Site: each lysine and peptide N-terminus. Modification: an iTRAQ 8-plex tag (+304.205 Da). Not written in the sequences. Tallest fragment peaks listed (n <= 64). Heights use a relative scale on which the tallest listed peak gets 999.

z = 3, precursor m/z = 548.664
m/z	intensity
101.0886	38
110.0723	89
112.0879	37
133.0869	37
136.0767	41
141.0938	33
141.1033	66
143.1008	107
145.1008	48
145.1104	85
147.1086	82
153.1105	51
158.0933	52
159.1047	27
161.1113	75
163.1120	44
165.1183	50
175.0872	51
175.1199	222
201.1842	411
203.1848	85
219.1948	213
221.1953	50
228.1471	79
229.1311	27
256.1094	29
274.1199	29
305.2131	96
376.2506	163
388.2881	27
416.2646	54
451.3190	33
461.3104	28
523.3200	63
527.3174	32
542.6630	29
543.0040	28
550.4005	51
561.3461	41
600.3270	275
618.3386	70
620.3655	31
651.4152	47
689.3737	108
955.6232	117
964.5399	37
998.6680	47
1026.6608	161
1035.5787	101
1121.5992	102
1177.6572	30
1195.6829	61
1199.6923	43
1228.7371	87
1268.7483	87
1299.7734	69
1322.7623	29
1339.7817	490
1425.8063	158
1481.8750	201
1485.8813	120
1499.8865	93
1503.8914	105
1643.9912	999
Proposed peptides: {"AFKAW(ox)AVAR": "90%"}
Modified residues: oxidation on W5
Chemical formula: C63[13C]14H122N20[15N]2O17
Calculated mass: 1642.9769 Da
Share of listed intensity explained: 41%
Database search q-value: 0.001
Residues the ladder does not order: V7-A8
Fragment assignments: 175.1199 (y_1 +R) | 416.2646 (y_4 +AVA) | 618.3386 (y_5 +W(ox)) | 689.3737 (y_6 +A) | 561.3461 (y_7 2+ +K) | 1268.7483 (y_8 +F) | 376.2506 (b_1 +A) | 523.3200 (b_2 +F) | 955.6232 (b_3 +K) | 1026.6608 (b_4 +A) | 1228.7371 (b_5 +W(ox)) | 1299.7734 (b_6 +A) | 158.0933 (y_1-NH3) | 228.1471 (y_2-H2O) | 229.1311 (y_2-NH3) | 998.6680 (a_4) | 542.6630 (precursor-H2O 3+) | 1643.9912 (precursor) | 651.4152 (internal FKA) | 112.0879 (Imm-R-NH3) | 305.2131 (cleaved tag)

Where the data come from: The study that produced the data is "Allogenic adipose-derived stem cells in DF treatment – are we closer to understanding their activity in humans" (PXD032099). The biological source of the sample is Homo sapiens. A non-randomized clinical trial compared topical allogeneic adipose-derived stem cells in fibrin gel with fibrin gel alone for neuropathic diabetic foot ulcers. Wound scrapings from a subset of patients in each group were collected before (day 0) and one week after (day 7) application and profiled by iTRAQ proteomics to find proteins linked to healing. The sample: material: wound scraping; clinical group: neuropathic diabetic foot ulcer. Protease for the digest: trypsin. Note that the instrument was Q Exactive. Fragments with a clear isotope pattern were recalculated as singly charged ions.